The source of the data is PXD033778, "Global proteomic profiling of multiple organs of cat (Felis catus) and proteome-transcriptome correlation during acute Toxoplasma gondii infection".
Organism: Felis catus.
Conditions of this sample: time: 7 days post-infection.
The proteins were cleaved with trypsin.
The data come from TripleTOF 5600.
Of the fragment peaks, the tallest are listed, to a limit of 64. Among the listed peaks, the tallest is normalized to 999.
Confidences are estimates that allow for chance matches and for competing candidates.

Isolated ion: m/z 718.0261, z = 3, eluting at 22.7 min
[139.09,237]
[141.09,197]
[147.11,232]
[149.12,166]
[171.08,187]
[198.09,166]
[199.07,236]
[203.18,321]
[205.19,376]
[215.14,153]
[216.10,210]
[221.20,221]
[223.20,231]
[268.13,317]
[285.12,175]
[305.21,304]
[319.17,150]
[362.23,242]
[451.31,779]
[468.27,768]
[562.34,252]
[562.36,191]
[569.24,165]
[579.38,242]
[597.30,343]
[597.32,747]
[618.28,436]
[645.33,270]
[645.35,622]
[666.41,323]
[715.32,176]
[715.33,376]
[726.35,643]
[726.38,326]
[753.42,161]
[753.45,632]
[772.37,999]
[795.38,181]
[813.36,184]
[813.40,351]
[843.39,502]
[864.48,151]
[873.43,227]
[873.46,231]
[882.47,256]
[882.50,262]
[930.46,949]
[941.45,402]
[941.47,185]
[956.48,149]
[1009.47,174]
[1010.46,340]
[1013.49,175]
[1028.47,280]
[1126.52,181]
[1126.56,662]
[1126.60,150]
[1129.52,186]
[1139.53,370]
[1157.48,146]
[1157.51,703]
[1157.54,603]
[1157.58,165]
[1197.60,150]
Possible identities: {"(+304.21)-YEESQSELESSQK(+304.21)": "99%"}
Theoretical neutral mass: 2151.0793 Da
Precursor error: -10.6 ppm
Share of listed intensity explained: 38%
Cleavages seen: 12 of 12
Taxon: Felis catus
Precursor neutral mass: 2151.056 Da
Order not fixed by the main ion series: none
What each peak is:
y1 451.31
b1 468.27
b2 597.32
b7 1157.51
b3 726.35
y4 753.45
b5 941.45
b7-H2O 1139.53
b4 813.40
b6-H2O 1010.46
y3 666.41
whole tag 305.21
b6 1028.47
y5 882.50
y2-NH3 562.34
y2 579.38
a7 1129.52
b4-H2O 795.38
y5-H2O 864.48